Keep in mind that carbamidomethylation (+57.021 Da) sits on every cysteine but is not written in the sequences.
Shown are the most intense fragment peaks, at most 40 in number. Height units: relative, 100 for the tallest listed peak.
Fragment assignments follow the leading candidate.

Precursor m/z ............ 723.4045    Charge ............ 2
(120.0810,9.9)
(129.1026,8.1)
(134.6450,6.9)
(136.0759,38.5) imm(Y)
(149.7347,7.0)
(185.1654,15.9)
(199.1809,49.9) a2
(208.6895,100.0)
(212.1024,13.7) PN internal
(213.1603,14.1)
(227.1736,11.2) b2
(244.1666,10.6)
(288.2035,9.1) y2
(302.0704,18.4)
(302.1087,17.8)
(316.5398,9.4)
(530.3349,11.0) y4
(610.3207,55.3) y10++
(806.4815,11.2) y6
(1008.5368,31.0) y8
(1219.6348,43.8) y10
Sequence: IIPNSDYLLELR (fairly confident, 90%)
Modifications: none; Molecular formula: C66H108N16O20; Theoretical neutral mass: 1444.7926 Da; Error: +1.3 ppm; Share of listed intensity explained: 56%; Backbone bonds with an ion: 5 of 11; Organism: Liquorilactobacillus hordei; Measured neutral mass: 1444.794 Da; Order not fixed by the main ion series: P3-N4, S5-D6, Y7-L8, L9-E10, L11-R12

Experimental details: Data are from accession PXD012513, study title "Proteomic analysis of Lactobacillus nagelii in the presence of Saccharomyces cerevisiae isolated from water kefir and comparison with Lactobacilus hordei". Recorded for this sample: organism: Liquorilactobacillus hordei; strain: TMW 1.1822; material: whole culture cells; treatment: none (single culture); time: 10 hour; medium: water kefir medium. enzyme=trypsin. Fragmentation: HCD; instrument: Q Exactive HF.